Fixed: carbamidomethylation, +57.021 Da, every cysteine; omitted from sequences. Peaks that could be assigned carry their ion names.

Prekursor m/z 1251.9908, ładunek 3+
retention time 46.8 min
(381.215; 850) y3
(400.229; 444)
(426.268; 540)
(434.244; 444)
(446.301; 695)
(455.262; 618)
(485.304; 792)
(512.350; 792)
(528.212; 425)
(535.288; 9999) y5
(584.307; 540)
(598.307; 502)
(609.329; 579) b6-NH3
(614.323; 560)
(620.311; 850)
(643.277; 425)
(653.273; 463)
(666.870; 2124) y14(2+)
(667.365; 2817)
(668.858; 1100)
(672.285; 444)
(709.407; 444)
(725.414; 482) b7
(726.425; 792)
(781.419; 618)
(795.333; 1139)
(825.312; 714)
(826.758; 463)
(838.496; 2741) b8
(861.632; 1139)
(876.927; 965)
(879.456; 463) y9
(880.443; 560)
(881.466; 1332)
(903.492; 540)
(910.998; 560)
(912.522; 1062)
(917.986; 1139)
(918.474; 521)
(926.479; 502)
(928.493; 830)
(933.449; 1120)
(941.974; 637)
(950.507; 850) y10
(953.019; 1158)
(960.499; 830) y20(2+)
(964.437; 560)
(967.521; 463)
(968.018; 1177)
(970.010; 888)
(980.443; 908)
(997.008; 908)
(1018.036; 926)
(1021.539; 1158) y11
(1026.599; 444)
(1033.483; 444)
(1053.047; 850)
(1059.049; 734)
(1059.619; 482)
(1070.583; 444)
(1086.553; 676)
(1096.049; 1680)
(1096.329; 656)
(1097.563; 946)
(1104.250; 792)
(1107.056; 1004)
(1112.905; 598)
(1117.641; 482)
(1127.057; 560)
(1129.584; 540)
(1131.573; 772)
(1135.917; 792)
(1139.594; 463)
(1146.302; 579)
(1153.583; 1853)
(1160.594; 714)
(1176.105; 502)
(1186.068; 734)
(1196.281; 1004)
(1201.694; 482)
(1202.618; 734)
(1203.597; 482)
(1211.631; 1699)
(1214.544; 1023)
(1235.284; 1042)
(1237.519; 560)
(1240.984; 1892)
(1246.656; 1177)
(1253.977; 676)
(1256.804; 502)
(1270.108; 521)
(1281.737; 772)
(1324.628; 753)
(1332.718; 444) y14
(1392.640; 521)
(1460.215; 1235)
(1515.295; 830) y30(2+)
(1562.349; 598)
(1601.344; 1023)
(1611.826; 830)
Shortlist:
1. IIDGLNVIANYAFTESIVTSSNVPTIAAGSTVPGYAK [highly likely]
PTMs: none
Formula: C169H269N41O55
Theoretical neutral mass: 3752.9513 Da
Intensity explained: 23%
Cleavages seen: 9 of 36
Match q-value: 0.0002
Observed mass: 3752.951 Da
Order not shown by the fragments: I1-V7, A9-I17, V18-V23, P24-I26, G29-V32, P33-G34, Y35-K37

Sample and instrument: The sample was prepared from Flavobacterium sp. F52. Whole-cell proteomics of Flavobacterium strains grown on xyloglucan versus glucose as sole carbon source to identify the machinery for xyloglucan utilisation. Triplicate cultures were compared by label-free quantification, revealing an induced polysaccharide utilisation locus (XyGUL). Conditions of this sample: strain: DSM2064 (UW101); material: whole cells; medium: minimal A medium with xyloglucan. The protease here was trypsin. Measured on Orbitrap Fusion.